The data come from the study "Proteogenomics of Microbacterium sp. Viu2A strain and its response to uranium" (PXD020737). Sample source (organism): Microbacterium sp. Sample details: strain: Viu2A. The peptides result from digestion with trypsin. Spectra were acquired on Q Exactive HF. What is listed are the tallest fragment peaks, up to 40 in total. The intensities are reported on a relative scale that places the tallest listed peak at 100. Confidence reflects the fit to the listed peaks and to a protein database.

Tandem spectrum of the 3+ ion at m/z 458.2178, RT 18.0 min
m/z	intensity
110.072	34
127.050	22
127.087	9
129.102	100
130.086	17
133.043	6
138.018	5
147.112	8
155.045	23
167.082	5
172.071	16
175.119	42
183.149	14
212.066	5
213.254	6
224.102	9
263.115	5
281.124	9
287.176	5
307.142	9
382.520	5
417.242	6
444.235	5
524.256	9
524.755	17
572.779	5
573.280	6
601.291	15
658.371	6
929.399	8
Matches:
* GNGPC(+57.02)NAERLER	high
Modified residues: carbamidomethylation on C5
Chemical formula: C53H89N21O20S
Calculated monoisotopic mass: 1371.6313 Da
Share of listed intensity explained: 33%
Observed mass: 1371.632 Da
Stretches of unproven order: G1-N2, N6-E8, L10-E11
Peak assignments: 133.04 is immonium C(cam), 155.05 is b2-NH3, 172.07 is b2, 175.12 is y1, 212.07 is b3-NH3, 287.18 is y4^2, 417.24 is y3, 444.24 is y7^2, 524.26 is y8^2, 572.78 is y9^2, 573.28 is y9^2 isotope, 601.29 is y10^2